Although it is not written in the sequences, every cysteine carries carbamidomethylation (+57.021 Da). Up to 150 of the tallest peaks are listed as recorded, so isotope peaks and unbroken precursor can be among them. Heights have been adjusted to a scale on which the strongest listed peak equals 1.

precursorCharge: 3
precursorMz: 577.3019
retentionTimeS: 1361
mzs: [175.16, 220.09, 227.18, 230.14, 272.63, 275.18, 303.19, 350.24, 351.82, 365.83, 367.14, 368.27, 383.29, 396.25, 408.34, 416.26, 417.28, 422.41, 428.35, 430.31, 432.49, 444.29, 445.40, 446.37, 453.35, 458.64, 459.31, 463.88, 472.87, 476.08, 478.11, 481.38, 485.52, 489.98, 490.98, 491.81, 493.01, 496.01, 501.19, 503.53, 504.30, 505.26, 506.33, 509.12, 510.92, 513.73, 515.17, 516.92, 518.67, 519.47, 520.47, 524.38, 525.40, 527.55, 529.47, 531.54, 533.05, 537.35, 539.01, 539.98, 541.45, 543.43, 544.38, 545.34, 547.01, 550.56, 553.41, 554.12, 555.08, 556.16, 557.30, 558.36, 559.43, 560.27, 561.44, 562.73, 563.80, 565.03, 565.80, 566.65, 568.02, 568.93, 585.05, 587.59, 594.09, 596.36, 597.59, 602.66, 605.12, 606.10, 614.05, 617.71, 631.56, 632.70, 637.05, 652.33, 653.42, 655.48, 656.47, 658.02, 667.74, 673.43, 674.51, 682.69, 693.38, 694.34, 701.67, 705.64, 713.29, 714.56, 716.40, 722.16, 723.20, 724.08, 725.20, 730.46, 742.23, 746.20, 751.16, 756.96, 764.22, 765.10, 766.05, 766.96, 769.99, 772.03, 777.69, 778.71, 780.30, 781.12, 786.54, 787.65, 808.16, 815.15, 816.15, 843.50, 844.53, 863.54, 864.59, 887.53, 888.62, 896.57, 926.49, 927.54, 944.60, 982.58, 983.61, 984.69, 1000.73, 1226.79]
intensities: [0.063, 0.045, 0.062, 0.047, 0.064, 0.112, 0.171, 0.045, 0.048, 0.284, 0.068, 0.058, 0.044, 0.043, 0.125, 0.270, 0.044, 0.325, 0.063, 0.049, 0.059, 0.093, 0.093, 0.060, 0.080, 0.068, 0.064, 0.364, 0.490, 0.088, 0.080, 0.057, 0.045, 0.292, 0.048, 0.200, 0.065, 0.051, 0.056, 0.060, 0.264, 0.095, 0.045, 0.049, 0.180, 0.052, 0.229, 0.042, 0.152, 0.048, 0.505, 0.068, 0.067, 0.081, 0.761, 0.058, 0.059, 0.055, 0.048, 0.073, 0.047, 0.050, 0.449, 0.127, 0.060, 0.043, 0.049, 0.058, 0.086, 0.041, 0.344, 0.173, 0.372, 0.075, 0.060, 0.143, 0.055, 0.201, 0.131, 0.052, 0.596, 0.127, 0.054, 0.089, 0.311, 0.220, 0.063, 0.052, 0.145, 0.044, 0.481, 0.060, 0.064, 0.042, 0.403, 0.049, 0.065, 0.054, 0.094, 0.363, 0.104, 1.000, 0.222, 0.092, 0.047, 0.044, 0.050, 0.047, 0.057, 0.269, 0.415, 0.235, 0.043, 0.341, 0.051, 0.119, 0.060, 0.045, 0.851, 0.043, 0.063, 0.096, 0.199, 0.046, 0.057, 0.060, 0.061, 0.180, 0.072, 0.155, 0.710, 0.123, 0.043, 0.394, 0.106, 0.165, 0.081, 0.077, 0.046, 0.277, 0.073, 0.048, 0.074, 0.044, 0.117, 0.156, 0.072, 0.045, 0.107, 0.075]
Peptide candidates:
- TQHHPEITLEQIQR | secure
Elemental formula: C74H120N24O24
Monoisotopic mass: 1728.8907 Da
Share of listed intensity explained: 51%
Backbone bonds with an ion: 12 of 13
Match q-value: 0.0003
Organism: Bacillus subtilis
Neutral mass: 1728.884 Da
Order not fixed by the main ion series: P5-E6
Assigned peaks: y1 at 175.16, b2 at 230.14, y2 at 303.19, b3-NH3 at 350.24, b6++ at 365.83, b3 at 367.14, y3 at 416.26, y3 isotope at 417.28, b7++ at 422.41, y7++ at 444.29, b8-H2O++ at 463.88, b8++ at 472.87, y8-H2O++ at 491.81, b4 at 504.30, b4 isotope at 505.26, b9-H2O++ at 520.47, b9++ at 529.47, y4 at 544.38, y4 isotope at 545.34, b10++ at 594.09, y10++ at 614.05, b11++ at 658.02, y5 at 673.43, y5 isotope at 674.51, y11++ at 682.69, b12++ at 714.56, b6 at 730.46, y12++ at 751.16, b13++ at 778.71, y6 at 786.54, y6 isotope at 787.65, y13++ at 815.15, b7 at 843.50, b7 isotope at 844.53, y7 at 887.53, y7 isotope at 888.62, b8 at 944.60, y8-H2O at 982.58, y8 at 1000.73, y10 at 1226.79

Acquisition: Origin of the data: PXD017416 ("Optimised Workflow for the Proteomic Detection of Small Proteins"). The biological material was derived from Bacillus subtilis subsp. subtilis str. 168. Sample conditions: strain: 168 trp+; material: cells (intracellular proteins); extract: Arg-C digest; method: LTQ Orbitrap Elite, CID. Fragmentation mode: CID. Fragment masses are of low resolution, good to about 0.5 m/z.